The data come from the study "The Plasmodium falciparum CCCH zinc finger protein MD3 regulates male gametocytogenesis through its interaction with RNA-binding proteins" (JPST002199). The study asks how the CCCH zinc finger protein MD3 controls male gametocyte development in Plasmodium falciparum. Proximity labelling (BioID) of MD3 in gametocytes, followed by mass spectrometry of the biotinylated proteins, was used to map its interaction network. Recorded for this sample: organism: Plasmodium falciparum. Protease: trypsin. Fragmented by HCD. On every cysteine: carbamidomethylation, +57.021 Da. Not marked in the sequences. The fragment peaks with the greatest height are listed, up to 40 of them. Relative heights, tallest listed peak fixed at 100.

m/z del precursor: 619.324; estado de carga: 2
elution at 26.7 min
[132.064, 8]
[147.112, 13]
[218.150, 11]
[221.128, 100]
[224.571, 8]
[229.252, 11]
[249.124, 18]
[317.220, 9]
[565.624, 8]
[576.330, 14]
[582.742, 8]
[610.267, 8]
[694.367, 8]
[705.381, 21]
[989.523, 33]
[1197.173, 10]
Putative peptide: TFGNLESATVAK 99%
Molecular formula: C54H88N14O19
Intensity explained: 76%
Bonds covered: 6 of 11
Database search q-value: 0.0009
Observed mass: 1236.633 Da
Residues the ladder does not order: T1-F2, G3-L5, S7-T9
Assigned peaks:
[132.064, 8] = unassigned
[147.112, 13] = y1
[218.150, 11] = y2
[221.128, 100] = a2
[224.571, 8] = unassigned
[229.252, 11] = unassigned
[249.124, 18] = b2
[317.220, 9] = y3
[565.624, 8] = unassigned
[576.330, 14] = y6
[582.742, 8] = unassigned
[610.267, 8] = unassigned
[694.367, 8] = unassigned
[705.381, 21] = y7
[989.523, 33] = y10
[1197.173, 10] = unassigned